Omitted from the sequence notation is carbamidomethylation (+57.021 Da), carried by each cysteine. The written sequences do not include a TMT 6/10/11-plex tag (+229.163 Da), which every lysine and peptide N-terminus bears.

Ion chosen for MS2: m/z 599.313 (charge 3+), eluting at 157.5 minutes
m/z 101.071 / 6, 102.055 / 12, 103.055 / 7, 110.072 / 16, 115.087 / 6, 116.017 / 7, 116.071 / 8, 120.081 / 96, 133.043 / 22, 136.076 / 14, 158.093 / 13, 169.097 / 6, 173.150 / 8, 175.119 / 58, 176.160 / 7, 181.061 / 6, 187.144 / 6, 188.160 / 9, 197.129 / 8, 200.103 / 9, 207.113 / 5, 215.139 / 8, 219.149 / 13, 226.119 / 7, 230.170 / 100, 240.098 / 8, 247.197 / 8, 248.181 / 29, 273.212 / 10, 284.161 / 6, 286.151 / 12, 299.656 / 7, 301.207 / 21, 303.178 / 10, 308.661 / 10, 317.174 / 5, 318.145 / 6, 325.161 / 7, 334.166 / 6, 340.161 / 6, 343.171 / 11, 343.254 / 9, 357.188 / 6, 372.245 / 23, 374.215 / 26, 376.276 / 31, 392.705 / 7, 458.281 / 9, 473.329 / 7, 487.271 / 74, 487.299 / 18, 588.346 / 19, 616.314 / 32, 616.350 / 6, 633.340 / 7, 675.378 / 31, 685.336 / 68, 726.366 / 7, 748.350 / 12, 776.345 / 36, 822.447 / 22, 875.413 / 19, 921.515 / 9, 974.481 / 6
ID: AADECVVFSTLAQR
Assignment confidence: 99%
Not ruled out: none found
Modifications: only the fixed ones | Calculated mass: 1794.9137 Da | Matched intensity: 65% | Cleavages seen: 13 of 13 | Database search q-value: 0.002 | Source protein: Nitroreductase domain-containing protein (EMIHUDRAFT_352067, R1DF81) | Organism: Emiliania huxleyi | Termini: one end was not made by the enzyme
Fragment assignments:
imm(Q)	101.071
imm(E)	102.055
imm(F)	120.081
imm(C(cam))	133.043
y1-17	158.093
y1	175.119
internal TL-28	187.144
internal TL-18	197.129
internal AQ	200.103
internal TL	215.139
cleaved tag	230.170
a1	273.212
y2-17	286.151
b1	301.207
y2	303.178
y3-17	357.188
b2	372.245
y3	374.215
b3	487.271
y4	487.299
y5	588.346
b4	616.314
y6	675.378
a5	748.350
b5	776.345
y7	822.447
b6	875.413
y8	921.515
b7	974.481

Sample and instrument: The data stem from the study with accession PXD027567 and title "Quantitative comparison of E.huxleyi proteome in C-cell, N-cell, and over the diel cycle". Sample species: Emiliania huxleyi. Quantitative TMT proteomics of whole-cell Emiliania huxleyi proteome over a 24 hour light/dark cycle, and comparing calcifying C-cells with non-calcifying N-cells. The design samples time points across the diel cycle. Proteins were digested with trypsin. Instrument used: Q Exactive HF. Fragmentation used: HCD.